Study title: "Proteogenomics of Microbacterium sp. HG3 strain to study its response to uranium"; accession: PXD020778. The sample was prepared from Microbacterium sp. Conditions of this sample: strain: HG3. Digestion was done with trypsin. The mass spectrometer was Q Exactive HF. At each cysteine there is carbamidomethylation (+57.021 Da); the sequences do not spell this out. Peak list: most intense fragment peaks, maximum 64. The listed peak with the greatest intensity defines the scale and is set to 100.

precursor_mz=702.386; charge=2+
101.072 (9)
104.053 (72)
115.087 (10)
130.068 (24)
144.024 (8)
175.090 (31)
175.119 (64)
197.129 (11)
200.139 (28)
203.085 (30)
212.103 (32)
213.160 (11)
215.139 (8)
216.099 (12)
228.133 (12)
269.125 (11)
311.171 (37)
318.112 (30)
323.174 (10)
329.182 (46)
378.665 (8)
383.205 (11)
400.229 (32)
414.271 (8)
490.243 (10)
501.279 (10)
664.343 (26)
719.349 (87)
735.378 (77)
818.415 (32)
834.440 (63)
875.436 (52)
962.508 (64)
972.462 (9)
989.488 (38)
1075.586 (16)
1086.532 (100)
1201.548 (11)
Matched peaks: 175.119 [y1], 400.229 [y3], 501.279 [y4], 664.343 [y5], 735.378 [y6], 834.440 [y7], 962.508 [y8], 1075.586 [y9], 215.139 [b2], 329.182 [b3], 383.205 [y3-NH3], 197.129 [b2-H2O], 311.171 [b3-H2O], 200.139 [NL-CO internal], 216.099 [TN internal], 228.133 [NL internal], 101.072 [Imm-Q]
Rank 1: ITNLQVAYTPQR [99%]
Modified residues: none
Calculated mass: 1402.7569 Da
Matched intensity: 46%
Cleavages seen: 9 of 11
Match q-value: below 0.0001
Residues the ladder does not order: I1-T2, P10-Q11
Likely co-fragmented peptide: MADPNGVTQWER (2+), giving 203.085 [b2], 318.112 [b3], 490.243 [y3], 719.349 [y5], 818.415 [y6], 875.436 [y7], 1086.532 [y9]